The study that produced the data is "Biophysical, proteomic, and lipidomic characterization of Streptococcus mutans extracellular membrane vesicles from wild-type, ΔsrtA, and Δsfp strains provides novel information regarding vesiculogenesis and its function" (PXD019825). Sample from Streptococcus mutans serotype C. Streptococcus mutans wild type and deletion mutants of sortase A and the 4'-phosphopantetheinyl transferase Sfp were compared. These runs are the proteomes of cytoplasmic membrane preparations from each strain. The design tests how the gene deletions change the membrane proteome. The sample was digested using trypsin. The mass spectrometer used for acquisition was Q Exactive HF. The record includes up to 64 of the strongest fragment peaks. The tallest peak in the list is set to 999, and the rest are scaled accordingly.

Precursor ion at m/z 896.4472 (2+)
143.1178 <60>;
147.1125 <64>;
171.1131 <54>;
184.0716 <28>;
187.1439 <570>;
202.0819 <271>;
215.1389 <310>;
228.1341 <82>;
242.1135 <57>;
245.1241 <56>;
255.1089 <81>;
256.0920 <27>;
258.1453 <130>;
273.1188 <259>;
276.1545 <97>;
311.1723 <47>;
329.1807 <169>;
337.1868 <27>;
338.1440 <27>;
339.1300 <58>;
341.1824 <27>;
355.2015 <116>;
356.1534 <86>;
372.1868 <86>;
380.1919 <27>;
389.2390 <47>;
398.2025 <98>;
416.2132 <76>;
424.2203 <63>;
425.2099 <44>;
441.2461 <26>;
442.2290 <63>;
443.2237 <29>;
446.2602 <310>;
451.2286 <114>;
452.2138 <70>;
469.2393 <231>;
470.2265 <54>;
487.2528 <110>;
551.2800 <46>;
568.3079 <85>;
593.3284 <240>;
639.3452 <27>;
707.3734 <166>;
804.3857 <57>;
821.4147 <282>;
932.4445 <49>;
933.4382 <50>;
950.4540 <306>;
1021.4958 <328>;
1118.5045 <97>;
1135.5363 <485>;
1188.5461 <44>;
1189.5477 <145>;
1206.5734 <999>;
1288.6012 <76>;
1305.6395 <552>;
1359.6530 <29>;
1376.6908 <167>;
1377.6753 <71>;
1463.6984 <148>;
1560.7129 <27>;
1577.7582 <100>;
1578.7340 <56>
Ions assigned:
147.11 → y1
276.15 → y2
389.24 → y3
446.26 → y4
593.33 → y5
707.37 → y6
821.41 → y7
950.45 → y8
1021.50 → y9
1135.54 → y10
1206.57 → y11
1305.64 → y12
1376.69 → y13
1463.70 → y14
1577.76 → y15
215.14 → b2
329.18 → b3
416.21 → b4
487.25 → b5
258.15 → y2-H2O
804.39 → y7-NH3
932.44 → y8-H2O
933.44 → y8-NH3
1118.50 → y10-NH3
1189.55 → y11-NH3
1359.65 → y13-NH3
1560.71 → y15-NH3
311.17 → b3-H2O
398.20 → b4-H2O
469.24 → b5-H2O
470.23 → b5-NH3
568.31 → b6-H2O
639.35 → b7-H2O
187.14 → a2
143.12 → int. AV-CO
171.11 → int. AV
184.07 → int. NS-H2O
202.08 → int. NS
228.13 → int. LN
255.11 → int. NSA-H2O
273.12 → int. NSA
372.19 → int. NSAV
Shortlist:
- TLNSAVANAENNFGLEK, confident
Elemental formula: C76H122N22O28; Precursor error: -0.0 ppm; Share of listed intensity explained: 86%; Cleavages seen: 15 of 16; Protein match: Large ribosomal subunit protein uL22 (rplV, Q8DS19); Protein positions: 54-70; Species: Streptococcus mutans